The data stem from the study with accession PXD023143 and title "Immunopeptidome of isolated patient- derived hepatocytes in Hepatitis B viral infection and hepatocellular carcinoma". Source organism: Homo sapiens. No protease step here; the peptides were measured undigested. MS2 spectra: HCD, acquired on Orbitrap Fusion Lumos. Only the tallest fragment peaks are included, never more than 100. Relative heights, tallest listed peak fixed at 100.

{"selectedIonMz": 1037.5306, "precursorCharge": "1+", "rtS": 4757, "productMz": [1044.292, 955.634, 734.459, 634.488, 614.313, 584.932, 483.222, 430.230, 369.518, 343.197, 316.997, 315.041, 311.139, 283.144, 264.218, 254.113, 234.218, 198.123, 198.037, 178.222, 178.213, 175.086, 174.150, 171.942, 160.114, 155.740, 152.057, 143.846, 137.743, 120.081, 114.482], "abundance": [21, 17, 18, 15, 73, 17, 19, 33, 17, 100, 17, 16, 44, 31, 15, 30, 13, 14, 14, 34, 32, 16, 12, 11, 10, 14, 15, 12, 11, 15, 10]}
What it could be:
1. FYLPSSPNL, 98%
Backbone bonds with an ion: 4 of 8; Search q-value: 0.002; Precursor neutral mass: 1036.523 Da
Labelled peaks:
343.20,y3
430.23,y4
614.31,y6
311.14,b2
283.14,a2
483.22,PSSPN internal
120.08,F immonium